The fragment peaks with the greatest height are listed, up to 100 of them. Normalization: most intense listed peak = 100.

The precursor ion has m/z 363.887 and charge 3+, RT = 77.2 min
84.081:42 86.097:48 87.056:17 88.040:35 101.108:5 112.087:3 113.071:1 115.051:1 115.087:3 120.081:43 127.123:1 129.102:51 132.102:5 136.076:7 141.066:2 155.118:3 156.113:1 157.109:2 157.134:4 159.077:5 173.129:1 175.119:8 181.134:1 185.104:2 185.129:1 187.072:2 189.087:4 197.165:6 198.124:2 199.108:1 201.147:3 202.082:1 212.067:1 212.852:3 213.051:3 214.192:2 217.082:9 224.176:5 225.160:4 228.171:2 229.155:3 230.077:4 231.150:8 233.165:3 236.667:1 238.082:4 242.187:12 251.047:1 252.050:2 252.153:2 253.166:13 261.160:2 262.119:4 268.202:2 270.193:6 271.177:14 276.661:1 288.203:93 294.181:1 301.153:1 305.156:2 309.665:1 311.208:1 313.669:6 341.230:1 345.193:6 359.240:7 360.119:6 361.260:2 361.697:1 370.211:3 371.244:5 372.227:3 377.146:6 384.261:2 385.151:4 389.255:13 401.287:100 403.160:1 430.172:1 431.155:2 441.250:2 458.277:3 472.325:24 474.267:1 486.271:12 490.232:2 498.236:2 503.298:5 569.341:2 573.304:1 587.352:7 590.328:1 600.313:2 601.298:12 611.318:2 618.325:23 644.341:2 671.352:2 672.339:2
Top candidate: KLFNDAIRL (confidence 0.99)
PTMs: none | Elemental formula: C50H84N14O13 | Monoisotopic mass: 1088.6342 Da | Backbone bonds with an ion: 7 of 8 | Residues whose order the peaks leave open: K1-L2
Assigned peaks: [(401.287, "y(3)"), (288.203, "y(2)"), (86.097, "Imm-L/I"), (120.081, "Imm-F"), (84.081, "Imm-K-NH3"), (88.040, "Imm-D"), (472.325, "y(4)"), (618.325, "b(5)"), (87.056, "Imm-N"), (271.177, "y(2)-NH3"), (389.255, "b(3)"), (601.298, "b(5)-NH3"), (242.187, "b(2)"), (486.271, "b(4)-NH3"), (587.352, "y(5)"), (270.193, "y(2)-H2O"), (377.146, "internal-FND"), (159.077, "internal-DA-CO"), (101.108, "a(1)"), (224.176, "b(2)-H2O"), (503.298, "b(4)"), (371.244, "b(3)-H2O"), (132.102, "y(1)"), (262.119, "internal-FN"), (157.134, "internal-AI-CO"), (230.077, "internal-ND"), (225.160, "b(2)-NH3"), (372.227, "b(3)-NH3"), (201.147, "y(3)²⁺"), (233.165, "internal-LF-CO"), (112.087, "Imm-R-NH3"), (384.261, "y(3)-NH3"), (361.260, "a(3)"), (672.339, "b(6)-NH3"), (490.232, "internal-LFND"), (261.160, "internal-LF"), (214.192, "a(2)"), (671.352, "b(6)-H2O"), (187.072, "internal-DA"), (600.313, "b(5)-H2O"), (252.153, "b(4)²⁺"), (569.341, "y(5)-H2O"), (301.153, "b(5)-NH3²⁺"), (185.129, "internal-AI"), (236.667, "y(4)²⁺"), (590.328, "a(5)"), (341.230, "internal-AIR"), (294.181, "y(5)²⁺"), (309.665, "b(5)²⁺"), (202.082, "internal-ND-CO")]

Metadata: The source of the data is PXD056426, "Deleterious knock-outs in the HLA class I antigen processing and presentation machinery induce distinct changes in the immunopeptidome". Material from Homo sapiens was analysed. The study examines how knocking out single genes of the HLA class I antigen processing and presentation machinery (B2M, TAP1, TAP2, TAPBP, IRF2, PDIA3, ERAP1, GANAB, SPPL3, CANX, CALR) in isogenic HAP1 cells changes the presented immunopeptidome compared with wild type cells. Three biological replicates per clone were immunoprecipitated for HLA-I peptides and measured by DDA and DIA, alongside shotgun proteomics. Protease digestion: not performed. Peptides were fragmented with HCD and the spectra were recorded on Q Exactive HF.